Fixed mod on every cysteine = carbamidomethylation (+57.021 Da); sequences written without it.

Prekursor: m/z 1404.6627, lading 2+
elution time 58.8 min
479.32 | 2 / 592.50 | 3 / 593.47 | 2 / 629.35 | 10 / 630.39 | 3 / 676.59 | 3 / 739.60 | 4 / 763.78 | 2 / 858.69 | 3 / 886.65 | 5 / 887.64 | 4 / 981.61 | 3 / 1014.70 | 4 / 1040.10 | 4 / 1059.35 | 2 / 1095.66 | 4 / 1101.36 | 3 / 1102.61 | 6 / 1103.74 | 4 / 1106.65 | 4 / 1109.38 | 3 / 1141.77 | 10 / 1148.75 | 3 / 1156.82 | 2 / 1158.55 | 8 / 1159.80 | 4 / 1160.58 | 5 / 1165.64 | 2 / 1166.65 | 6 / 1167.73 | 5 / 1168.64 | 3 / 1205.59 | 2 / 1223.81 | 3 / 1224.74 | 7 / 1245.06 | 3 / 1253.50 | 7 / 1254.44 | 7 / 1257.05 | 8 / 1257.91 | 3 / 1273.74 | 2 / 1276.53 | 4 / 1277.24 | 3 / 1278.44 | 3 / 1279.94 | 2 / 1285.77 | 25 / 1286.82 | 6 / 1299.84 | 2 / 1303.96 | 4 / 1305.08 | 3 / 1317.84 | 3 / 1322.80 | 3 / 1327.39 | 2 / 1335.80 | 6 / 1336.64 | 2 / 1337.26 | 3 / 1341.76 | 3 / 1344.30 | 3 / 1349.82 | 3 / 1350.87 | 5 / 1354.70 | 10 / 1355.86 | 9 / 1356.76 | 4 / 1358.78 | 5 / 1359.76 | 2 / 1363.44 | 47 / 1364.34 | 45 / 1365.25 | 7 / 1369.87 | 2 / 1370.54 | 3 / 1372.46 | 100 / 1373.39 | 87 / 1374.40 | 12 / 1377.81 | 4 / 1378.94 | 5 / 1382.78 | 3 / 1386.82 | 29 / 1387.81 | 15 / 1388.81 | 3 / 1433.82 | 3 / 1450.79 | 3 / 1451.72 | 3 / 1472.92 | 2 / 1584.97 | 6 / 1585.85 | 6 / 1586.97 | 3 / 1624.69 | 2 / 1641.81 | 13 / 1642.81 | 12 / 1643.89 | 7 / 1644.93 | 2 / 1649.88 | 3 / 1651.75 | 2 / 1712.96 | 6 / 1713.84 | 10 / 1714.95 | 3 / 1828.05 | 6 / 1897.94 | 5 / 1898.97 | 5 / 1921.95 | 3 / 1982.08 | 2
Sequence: HTGPGILSM(+15.99)ANAGPNTN(+0.98)GSQFFICTAK - 60%; HTGPGILSM(+15.99)ANAGPN(+0.98)TNGSQFFICTAK - 15%; HTGPGILSM(+15.99)ANAGPNTNGSQ(+0.98)FFICTAK - 10%
Organism: Mus musculus | Precursor neutral mass: 2807.311 Da
Annotation (best match):
479.32  y4
1158.55  y10
1273.74  y11
1585.85  y14
1642.81  y15
1713.84  y16
1285.77  y25^2+
981.61  b10
1095.66  b11
1166.65  b12
1624.69  y15-18
1205.59  b13-18
1167.73  b12 iso1
1586.97  y14 iso1
1643.89  y15 iso1
1714.95  y16 iso1

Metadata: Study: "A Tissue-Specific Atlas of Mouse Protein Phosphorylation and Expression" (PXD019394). The sample was prepared from Mus musculus. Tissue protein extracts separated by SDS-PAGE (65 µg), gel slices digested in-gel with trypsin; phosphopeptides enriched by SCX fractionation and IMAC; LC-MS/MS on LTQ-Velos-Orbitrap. Conditions of this sample: run type: fraction series; material: brain; extract: whole proteome, in-gel tryptic digest; fraction: 11. Proteolysis: trypsin. MS/MS fragmentation: CID. Fragment m/z values are accurate only to about 0.5.